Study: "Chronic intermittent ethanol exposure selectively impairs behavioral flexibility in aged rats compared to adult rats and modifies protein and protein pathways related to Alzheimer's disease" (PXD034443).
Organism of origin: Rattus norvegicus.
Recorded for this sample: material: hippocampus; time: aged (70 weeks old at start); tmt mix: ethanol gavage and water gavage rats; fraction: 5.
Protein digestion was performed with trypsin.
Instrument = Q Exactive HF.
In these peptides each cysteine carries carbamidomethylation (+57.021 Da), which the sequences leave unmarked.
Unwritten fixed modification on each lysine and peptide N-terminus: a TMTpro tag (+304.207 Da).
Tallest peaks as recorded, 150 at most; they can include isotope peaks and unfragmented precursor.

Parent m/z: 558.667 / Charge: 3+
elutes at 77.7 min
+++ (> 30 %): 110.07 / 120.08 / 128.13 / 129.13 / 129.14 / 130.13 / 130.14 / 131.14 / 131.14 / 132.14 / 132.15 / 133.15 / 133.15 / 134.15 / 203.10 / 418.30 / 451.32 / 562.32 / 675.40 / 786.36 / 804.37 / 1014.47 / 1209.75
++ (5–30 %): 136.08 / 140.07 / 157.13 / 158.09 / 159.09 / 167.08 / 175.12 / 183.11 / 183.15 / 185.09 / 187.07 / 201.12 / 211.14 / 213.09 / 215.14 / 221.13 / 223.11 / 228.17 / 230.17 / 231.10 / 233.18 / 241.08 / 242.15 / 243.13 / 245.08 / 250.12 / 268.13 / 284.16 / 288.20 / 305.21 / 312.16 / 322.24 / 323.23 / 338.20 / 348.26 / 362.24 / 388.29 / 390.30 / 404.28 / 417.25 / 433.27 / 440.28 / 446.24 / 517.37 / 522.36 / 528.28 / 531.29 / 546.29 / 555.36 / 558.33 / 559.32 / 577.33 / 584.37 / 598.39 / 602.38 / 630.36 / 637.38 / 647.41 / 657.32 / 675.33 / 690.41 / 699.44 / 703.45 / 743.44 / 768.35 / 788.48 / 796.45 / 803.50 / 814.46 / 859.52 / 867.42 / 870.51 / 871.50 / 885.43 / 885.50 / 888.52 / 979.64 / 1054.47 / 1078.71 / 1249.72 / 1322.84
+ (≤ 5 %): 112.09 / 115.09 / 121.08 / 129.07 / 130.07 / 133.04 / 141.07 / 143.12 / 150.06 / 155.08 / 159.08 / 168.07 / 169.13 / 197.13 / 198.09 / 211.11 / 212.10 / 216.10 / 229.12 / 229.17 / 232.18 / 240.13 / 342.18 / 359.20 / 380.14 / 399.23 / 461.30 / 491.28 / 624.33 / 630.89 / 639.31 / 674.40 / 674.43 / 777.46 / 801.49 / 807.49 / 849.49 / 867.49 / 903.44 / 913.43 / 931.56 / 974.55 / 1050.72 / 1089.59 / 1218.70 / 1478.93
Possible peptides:
#1 NGTILQLAISPSR: probable
Chemical formula: C67[13C]7H129N19[15N]2O22; Protein's organism: Rattus norvegicus; Order not fixed by the main ion series: N1-T3, A8-I9, P11-S12
Peaks accounted for:
112.09: R-17 immonium
128.13: tag reporter
129.13: tag reporter
129.14: tag reporter
130.13: tag reporter
130.14: tag reporter
131.14: tag reporter
131.14: tag reporter
132.14: tag reporter
132.15: tag reporter
133.15: tag reporter
133.15: tag reporter
134.15: tag reporter
158.09: y1-17
175.12: y1
305.21: intact tag
342.18: y3-17
359.20: y3
446.24: y4
577.33: b3
630.36: y6
690.41: b4
743.44: y7
803.50: b5
871.50: y8
931.56: b6
Likely co-fragmented peptide: GAEILADTFK [z=3] - b2 433.27, y1 451.32, b3 562.32, y2 598.39, b4 675.40, y3 699.44, b5 788.48, y4 814.46, b6 859.52, y5 885.50, b7 974.55